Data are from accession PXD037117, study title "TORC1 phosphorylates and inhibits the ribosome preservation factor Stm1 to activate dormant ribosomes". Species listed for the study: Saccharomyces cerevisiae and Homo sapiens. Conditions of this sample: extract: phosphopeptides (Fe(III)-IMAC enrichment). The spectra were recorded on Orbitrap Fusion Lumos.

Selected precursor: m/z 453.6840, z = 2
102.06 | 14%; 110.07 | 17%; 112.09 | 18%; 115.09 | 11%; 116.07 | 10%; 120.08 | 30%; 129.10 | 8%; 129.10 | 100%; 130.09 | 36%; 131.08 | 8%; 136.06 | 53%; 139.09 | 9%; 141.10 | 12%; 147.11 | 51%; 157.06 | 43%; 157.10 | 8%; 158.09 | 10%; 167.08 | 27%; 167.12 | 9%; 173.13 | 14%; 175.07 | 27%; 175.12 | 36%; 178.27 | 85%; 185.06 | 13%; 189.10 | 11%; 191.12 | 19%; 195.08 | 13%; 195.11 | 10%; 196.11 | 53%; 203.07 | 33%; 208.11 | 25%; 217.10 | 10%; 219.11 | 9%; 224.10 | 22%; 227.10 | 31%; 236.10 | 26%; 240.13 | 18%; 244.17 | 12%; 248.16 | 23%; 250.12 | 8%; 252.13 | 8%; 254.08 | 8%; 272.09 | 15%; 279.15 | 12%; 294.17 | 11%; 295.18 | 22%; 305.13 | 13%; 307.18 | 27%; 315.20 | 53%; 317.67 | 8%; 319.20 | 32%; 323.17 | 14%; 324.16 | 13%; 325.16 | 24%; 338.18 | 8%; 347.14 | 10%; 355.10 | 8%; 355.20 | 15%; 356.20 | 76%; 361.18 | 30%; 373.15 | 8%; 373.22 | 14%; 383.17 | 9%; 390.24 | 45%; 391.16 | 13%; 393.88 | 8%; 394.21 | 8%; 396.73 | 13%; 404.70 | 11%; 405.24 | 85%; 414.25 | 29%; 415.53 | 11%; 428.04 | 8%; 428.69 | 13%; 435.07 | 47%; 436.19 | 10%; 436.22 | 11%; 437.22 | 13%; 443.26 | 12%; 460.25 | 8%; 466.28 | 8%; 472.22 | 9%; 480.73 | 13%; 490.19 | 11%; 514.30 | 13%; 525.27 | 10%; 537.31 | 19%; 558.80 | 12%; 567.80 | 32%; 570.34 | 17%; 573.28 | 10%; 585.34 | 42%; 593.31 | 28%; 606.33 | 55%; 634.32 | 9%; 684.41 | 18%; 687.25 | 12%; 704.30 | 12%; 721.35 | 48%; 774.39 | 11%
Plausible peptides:
1. SDS[Phospho]FAATK (98%)
Theoretical neutral mass: 905.3532 Da; Mass error: +0.3 ppm; Intensity explained: 28%; Backbone bonds with an ion: 6 of 7; Residues the ladder does not order: S1-D2
Marked peaks:
- y1-H2O, 129.10
- y6-H3PO4, 606.33
- y1, 147.11
- y7-H3PO4, 721.35
- y4, 390.24
- y1-NH3, 130.09
- b2, 203.07
- y3, 319.20
- Imm-F, 120.08
- y7-H3PO4++, 361.18
- a2, 175.07
- y2, 248.16
- y5, 537.31
- b3-H3PO4, 272.09
- b2-H2O, 185.06
- y6, 704.30
- precursor-H3PO4++, 404.70
- b5-H3PO4, 490.19